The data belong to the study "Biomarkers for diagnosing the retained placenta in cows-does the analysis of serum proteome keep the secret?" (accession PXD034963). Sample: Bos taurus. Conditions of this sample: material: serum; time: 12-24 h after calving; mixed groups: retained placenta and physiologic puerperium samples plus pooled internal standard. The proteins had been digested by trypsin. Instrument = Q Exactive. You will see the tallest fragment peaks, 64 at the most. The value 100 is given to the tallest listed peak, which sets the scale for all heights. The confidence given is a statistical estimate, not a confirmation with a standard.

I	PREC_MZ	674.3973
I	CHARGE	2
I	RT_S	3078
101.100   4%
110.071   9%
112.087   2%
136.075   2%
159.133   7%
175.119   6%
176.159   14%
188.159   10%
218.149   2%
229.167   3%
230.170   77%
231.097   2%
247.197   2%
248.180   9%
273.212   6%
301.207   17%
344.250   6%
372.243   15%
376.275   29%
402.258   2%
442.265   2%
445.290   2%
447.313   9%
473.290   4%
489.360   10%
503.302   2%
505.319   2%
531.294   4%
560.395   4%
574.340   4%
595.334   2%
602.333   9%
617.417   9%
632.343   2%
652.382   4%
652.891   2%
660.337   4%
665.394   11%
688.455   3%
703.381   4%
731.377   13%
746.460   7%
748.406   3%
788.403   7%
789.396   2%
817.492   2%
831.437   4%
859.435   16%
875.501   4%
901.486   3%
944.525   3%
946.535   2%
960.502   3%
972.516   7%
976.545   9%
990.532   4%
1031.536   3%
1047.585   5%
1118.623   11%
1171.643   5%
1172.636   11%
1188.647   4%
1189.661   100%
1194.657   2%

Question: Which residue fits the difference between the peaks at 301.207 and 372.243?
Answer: The interval measures 71.036 and matches alanine (A), residue mass 71.037.

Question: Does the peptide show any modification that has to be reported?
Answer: Yes, it is modified: a TMT 6/10/11-plex tag on the N-terminus and a TMT 6/10/11-plex tag on K9.

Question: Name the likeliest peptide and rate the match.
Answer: (+229.16)-AATEALGEK(+229.16)
Confidence: very high, 99%

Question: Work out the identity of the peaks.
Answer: 230.170 (intact tag) | 273.212 (a1+) | 301.207 (b1+) | 344.250 (a2+) | 372.243 (b2+) | 376.275 (y1+) | 473.290 (b3+) | 505.319 (y2+) | 574.340 (a4+) | 602.333 (b4+) | 665.394 (precursor-H2O++) | 746.460 (y5+) | 875.501 (y6+) | 944.525 (a8+) | 972.516 (b8+) | 976.545 (y7+) | 1047.585 (y8+)

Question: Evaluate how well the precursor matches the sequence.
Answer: The theoretical value, m/z 674.3978, yields a relative error of -0.8 ppm.

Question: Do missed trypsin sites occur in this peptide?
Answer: Zero.